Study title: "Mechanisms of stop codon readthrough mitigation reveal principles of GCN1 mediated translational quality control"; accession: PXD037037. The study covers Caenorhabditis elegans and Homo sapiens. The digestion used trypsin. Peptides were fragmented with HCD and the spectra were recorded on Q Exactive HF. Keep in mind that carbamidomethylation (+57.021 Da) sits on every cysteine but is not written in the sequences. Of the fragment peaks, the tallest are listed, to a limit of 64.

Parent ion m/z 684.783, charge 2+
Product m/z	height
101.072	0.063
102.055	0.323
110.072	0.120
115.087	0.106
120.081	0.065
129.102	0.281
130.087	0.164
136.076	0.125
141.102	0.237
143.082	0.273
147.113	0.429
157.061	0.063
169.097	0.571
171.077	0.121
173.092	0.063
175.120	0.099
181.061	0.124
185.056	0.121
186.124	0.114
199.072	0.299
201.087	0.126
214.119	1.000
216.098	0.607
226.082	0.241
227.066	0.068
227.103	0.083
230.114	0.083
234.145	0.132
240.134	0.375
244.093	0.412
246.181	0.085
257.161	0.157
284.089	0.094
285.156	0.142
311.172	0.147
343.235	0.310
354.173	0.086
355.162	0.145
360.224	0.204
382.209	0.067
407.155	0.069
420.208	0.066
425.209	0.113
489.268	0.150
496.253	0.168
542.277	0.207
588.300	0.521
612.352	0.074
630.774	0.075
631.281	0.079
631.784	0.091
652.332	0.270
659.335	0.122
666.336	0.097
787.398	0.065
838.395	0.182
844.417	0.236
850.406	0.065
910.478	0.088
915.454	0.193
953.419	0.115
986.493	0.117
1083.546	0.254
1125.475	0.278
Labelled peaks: 216.098 a2 | 147.113 y1 | 244.093 b2 | 102.055 E immonium | 129.102 y1-H2O | 1125.475 y10 | 652.332 y5 | 226.082 b2-H2O | 360.224 y3 | 838.395 y7 | 130.087 y1-NH3 | 489.268 y4 | 136.076 Y immonium | 953.419 y8 | 284.089 b3-NH3 | 246.181 y2 | 407.155 int. YEN | 227.066 b2-NH3
Candidates:
* NEGDDGEYENVK (confidence 0.99)
Modifications: none
Chemical formula: C55H81N15O26
Intensity explained: 34%
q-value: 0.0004
Protein match: Lipoprotein (CELE_F30A10.12, Q7YTP2)
Location: 118-129
Species: Caenorhabditis elegans